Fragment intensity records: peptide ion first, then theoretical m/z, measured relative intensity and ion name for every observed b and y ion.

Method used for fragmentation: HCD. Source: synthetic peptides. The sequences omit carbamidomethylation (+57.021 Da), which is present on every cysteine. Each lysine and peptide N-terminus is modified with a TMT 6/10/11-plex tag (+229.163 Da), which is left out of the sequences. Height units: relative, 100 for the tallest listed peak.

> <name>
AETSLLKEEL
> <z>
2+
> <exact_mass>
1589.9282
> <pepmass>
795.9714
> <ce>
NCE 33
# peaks
301.207 29 (b1)
430.250 41 (b2)
531.298 17 (b3)
601.381 49 (b7²⁺)
618.330 15 (b4)
665.903 59 (b8²⁺)
730.424 100 (b9²⁺)
731.414 22 (b5)
747.445 24 (y4)
844.498 21 (b6)
860.529 15 (y5)
973.613 7 (y6)
1060.645 10 (y7)
1161.693 15 (y8)
1290.735 12 (y9)

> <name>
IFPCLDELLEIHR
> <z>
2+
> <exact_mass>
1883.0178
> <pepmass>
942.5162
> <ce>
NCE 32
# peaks
175.119 8 (y1)
312.178 2 (y2)
343.254 100 (b1)
425.262 4 (y3)
490.323 19 (b2)
697.858 2 (y11²⁺)
747.406 2 (b4)
771.393 6 (y12²⁺)
909.515 8 (y7)
975.517 5 (b6)
1024.542 3 (y8)
1217.644 10 (b8)
1297.657 2 (y10)
1394.710 21 (y11)
1459.770 4 (b10)
1541.778 17 (y12)
1572.854 3 (b11)
1709.913 3 (b12)

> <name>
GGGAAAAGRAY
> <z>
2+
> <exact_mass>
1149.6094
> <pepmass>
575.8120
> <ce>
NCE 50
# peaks
182.081 26 (y1)
253.118 11 (y2)
287.192 11 (b1)
344.213 6 (b2)
401.235 18 (b3)
409.219 4 (y3)
449.756 4 (b9²⁺)
466.241 6 (y4)
472.272 65 (b4)
537.278 5 (y5)
543.309 100 (b5)
608.315 4 (y6)
614.346 58 (b6)
679.352 3 (y7)
685.383 14 (b7)
742.405 9 (b8)
750.389 1 (y8)
864.432 2 (y10)

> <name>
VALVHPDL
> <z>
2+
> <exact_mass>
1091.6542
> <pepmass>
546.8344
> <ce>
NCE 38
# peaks
247.129 14 (y2)
329.239 13 (b1)
344.182 66 (y3)
375.247 13 (b5²⁺)
400.276 32 (b2)
423.774 1 (b6²⁺)
481.287 12 (b7²⁺)
513.360 90 (b3)
612.428 100 (b4)
749.487 14 (b5)

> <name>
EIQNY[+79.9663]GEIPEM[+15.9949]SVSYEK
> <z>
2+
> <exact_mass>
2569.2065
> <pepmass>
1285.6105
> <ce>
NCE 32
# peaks
359.213 91 (b1)
376.276 83 (y1)
472.297 74 (b2)
505.318 45 (y2)
600.355 65 (b3)
668.382 34 (y3)
714.398 42 (b4)
755.414 69 (y4)
854.482 20 (y5)
941.514 23 (y6)
957.428 30 (b5)
1014.450 10 (b6)
1088.550 6 (y7)
1143.492 62 (b7)
1256.576 100 (b8)
1314.645 45 (y9)
1427.729 6 (y10)
1482.672 6 (b10)

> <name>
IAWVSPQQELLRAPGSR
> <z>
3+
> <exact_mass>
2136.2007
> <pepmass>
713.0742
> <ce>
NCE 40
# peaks
175.119 60 (y1)
208.616 1 (y4²⁺)
262.151 4 (y2)
319.172 4 (y3)
322.185 3 (y6²⁺)
343.254 72 (b1)
378.727 3 (y7²⁺)
414.291 95 (b2)
416.225 50 (y4)
435.269 18 (y8²⁺)
487.262 45 (y5)
499.791 3 (y9²⁺)
563.820 4 (y10²⁺)
600.371 100 (b3)
627.849 2 (y11²⁺)
643.363 4 (y6)
676.376 29 (y12²⁺)
699.439 60 (b4)
719.892 24 (y13²⁺)
756.448 5 (y7)
769.426 22 (y14²⁺)
786.471 68 (b5)
825.980 6 (b12²⁺)
862.466 20 (y15²⁺)
869.532 5 (y8)
897.984 42 (y16²⁺)
938.536 10 (b15²⁺)
982.052 9 (b16²⁺)
998.574 2 (y9)
1011.582 8 (b7)
1126.633 2 (y10)
1139.641 2 (b8)
1254.691 1 (y11)
1268.684 5 (b9)
1351.744 7 (y12)
1381.768 5 (b10)
1438.776 6 (y13)
1494.852 2 (b11)

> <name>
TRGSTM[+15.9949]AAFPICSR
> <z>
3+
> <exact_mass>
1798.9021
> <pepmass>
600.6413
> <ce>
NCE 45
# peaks
175.119 100 (y1)
244.163 12 (b2²⁺)
262.151 17 (y2)
272.674 10 (b3²⁺)
316.663 13 (y5²⁺)
331.218 16 (b1)
366.714 8 (b5²⁺)
422.182 28 (y3)
440.231 20 (b6²⁺)
475.750 20 (b7²⁺)
487.319 8 (b2)
511.269 16 (b8²⁺)
535.266 29 (y4)
584.803 10 (b9²⁺)
632.318 93 (y5)
633.329 38 (b10²⁺)
732.420 7 (b5)
779.387 23 (y6)
850.424 20 (y7)
921.461 19 (y8)
950.493 6 (b7)

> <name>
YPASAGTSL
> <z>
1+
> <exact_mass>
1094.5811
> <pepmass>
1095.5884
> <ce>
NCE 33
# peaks
219.134 2 (y2)
320.182 1 (y3)
393.234 100 (b1)
448.240 2 (y5)
490.286 9 (b2)
535.272 4 (y6)
561.323 24 (b3)
606.309 1 (y7)
648.355 30 (b4)
703.362 41 (y8)
719.393 20 (b5)
776.414 13 (b6)
877.462 14 (b7)
964.494 8 (b8)

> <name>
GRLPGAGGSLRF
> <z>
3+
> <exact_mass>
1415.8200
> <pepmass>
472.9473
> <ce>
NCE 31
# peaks
166.086 27 (y1)
222.150 49 (b2²⁺)
278.692 10 (b3²⁺)
327.218 3 (b4²⁺)
355.729 4 (b5²⁺)
391.248 9 (b6²⁺)
419.758 4 (b7²⁺)
431.233 20 (y9²⁺)
443.293 7 (b2)
448.269 18 (b8²⁺)
491.785 100 (b9²⁺)
522.303 9 (y4)
548.327 71 (b10²⁺)
579.325 18 (y5)
636.346 80 (y6)
707.383 37 (y7)
764.405 61 (y8)
861.458 60 (y9)
974.542 11 (y10)
982.563 10 (b9)

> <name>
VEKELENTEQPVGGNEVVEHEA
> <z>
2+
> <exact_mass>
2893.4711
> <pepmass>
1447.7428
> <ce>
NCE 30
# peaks
329.239 7 (b1)
356.156 59 (y3)
458.281 19 (b2)
485.199 31 (y4)
584.267 31 (y5)
683.336 16 (y6)
812.378 9 (y7)
815.539 11 (b3)
926.421 7 (y8)
928.014 15 (b12²⁺)
944.582 20 (b4)
956.525 6 (b13²⁺)
983.443 19 (y9)
1040.464 53 (y10)
1042.057 8 (b15²⁺)
1057.666 19 (b5)
1106.578 42 (b16²⁺)
1156.113 39 (b17²⁺)
1186.708 42 (b6)
1205.647 49 (b18²⁺)
1219.106 11 (y20²⁺)
1236.585 100 (y12)
1270.168 52 (b19²⁺)
1300.751 18 (b7)
1338.698 39 (b20²⁺)
1364.644 9 (y13)
1401.799 15 (b8)
1403.219 62 (b21²⁺)
1530.842 28 (b9)
1658.900 57 (b10)
1708.777 9 (y16)
1855.021 16 (b12)

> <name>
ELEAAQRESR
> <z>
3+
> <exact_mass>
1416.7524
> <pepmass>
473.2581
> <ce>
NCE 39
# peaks
175.119 69 (y1)
262.151 97 (y2)
338.180 5 (y5²⁺)
359.213 39 (b1)
373.699 6 (y6²⁺)
391.194 23 (y3)
409.217 95 (y7²⁺)
472.297 63 (b2)
473.739 26 (y8²⁺)
514.290 26 (b7²⁺)
530.281 65 (y9²⁺)
578.812 37 (b8²⁺)
601.339 100 (b3)
622.328 28 (b9²⁺)
672.377 61 (b4)
743.414 24 (b5)
871.472 6 (b6)

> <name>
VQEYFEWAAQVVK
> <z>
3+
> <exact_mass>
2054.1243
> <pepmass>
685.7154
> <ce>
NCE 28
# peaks
376.276 45 (y1)
475.344 100 (y2)
574.413 39 (y3)
702.471 26 (y4)
749.403 11 (b4)
773.508 20 (y5)
844.545 6 (y6)
896.472 15 (b5)
1025.514 55 (b6)
1211.593 6 (b7)
1282.631 11 (b8)
1353.668 6 (b9)